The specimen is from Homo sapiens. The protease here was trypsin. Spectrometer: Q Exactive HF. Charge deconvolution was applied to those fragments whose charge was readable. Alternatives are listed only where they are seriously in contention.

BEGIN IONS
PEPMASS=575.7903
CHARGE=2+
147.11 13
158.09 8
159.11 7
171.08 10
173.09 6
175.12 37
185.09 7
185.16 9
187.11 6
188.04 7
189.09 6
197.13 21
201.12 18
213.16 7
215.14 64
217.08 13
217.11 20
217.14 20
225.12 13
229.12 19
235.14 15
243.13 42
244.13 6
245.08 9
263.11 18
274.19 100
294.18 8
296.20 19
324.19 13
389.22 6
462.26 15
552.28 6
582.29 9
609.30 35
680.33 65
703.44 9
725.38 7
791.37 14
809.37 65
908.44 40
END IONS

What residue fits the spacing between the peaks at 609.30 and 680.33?
The gap amounts to 71.03; the matching residue is alanine (A) at residue mass 71.04.

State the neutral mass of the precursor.
1149.566 Da, i.e. (m/z − 1.00728) × 2.

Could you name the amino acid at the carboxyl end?
R, that is, arginine.

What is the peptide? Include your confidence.
ELVEAGYDVR (prob. 99%)

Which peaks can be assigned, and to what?
y2 274.19
y7 809.37
y6 680.33
a2 215.14
b2 243.13
y8 908.44
y1 175.12
y5 609.30
VE internal 229.12
VE-CO internal 201.12
y7-H2O 791.37
b2-H2O 225.12
b3-H2O 324.19
LV-CO internal 185.16
y1-NH3 158.09
LV internal 213.16
y3 389.22

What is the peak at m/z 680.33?
Peak at m/z 680.33, assigned y6: the last 6 residues (AGYDVR), charge 1+.

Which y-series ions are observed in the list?
y1, y2, y3, y5, y6, y7 and y8.

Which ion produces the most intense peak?
For m/z 274.19, the assignment is y2: the last 2 residues (VR), charge 1+.

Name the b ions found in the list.
b2.